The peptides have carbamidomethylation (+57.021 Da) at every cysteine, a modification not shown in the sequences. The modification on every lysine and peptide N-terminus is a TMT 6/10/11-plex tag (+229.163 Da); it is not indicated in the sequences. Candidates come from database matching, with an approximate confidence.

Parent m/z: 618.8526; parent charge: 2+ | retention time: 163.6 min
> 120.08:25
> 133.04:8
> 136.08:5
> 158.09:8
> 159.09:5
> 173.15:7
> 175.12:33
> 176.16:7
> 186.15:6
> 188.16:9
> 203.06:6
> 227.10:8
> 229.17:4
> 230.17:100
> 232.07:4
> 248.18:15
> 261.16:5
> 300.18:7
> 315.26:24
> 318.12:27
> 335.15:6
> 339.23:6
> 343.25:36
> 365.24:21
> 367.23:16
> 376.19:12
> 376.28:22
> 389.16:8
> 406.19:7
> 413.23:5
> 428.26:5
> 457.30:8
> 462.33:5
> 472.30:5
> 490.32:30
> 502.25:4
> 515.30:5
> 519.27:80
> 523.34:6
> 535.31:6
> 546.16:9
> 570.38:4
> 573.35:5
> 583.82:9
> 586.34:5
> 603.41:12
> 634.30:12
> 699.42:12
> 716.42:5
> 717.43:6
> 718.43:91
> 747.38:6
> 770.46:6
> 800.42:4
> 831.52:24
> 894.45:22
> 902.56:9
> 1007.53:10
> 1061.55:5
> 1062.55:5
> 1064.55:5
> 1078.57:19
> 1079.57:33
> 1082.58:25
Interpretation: LFLDLACR
Estimated confidence: high, 99%
Molecular formula: C53[13C]4H94N13[15N]O14S | Calculated monoisotopic mass: 1235.6899 Da | Explained intensity: 63% | Cleavages seen: 7 of 7 | Protein: Ras-related protein Rab-30 (RAB30, Q15771) | Order taken from the database: none
Annotation: 175.12 -> y1; 335.15 -> y2; 406.19 -> y3; 519.27 -> y4; 634.30 -> y5; 747.38 -> y6; 894.45 -> y7; 343.25 -> b1; 490.32 -> b2; 603.41 -> b3; 718.43 -> b4; 831.52 -> b5; 902.56 -> b6; 158.09 -> y1-NH3; 318.12 -> y2-NH3; 389.16 -> y3-NH3; 502.25 -> y4-NH3; 315.26 -> a1; 462.33 -> a2; 232.07 -> int(AC); 261.16 -> int(FL); 376.19 -> int(FLD); 120.08 -> imm. F; 133.04 -> imm. C(cam); 230.17 -> whole tag

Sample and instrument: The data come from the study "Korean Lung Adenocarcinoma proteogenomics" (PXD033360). The specimen is from Homo sapiens. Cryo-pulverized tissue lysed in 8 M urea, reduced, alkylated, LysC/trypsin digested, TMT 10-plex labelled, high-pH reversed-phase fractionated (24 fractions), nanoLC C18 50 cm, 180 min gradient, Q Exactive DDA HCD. Recorded for this sample: material: lung tissue; clinical group: never-smoker lung adenocarcinoma without EGFR or ALK alteration; extract: tryptic peptides, high-pH reversed-phase fraction, global proteome; fraction: 2. Digestion enzyme: trypsin. For these measurements the instrument was Q Exactive and fragmentation was done by HCD.